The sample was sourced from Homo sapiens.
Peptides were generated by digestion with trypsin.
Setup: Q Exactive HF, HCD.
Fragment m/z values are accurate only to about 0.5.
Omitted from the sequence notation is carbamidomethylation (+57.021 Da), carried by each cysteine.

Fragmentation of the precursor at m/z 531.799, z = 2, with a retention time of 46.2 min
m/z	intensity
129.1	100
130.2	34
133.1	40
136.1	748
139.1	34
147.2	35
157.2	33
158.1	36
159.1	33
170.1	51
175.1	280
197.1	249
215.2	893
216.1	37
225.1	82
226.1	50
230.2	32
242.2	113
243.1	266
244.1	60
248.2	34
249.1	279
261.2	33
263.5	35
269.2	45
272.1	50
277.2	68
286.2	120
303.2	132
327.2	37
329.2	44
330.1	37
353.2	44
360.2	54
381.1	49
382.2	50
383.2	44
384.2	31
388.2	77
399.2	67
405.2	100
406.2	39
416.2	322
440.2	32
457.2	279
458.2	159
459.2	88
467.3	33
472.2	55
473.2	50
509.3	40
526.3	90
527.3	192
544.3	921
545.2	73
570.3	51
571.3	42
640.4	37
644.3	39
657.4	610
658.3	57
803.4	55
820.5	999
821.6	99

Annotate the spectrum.
136.1 immonium Y, 158.1 y1-NH3, 175.1 y1, 215.2 a2, 225.1 b2-H2O, 243.1 b2, 286.2 y2-NH3, 303.2 y2, 329.2 y5++, 388.2 b3-H2O, 399.2 y3-NH3, 406.2 b3, 416.2 y3, 467.3 y7++, 526.3 y4-H2O, 527.3 y4-NH3, 544.3 y4, 545.2 y4 M+1, 640.4 y5-NH3, 657.4 y5, 658.3 y5 M+1, 803.4 y6-NH3, 820.5 y6, 821.6 y6 M+1

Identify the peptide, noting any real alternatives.
#1 EIYIQLQR: 99%

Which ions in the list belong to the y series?
y1, y2, y3, y4, y5, y6 and y7.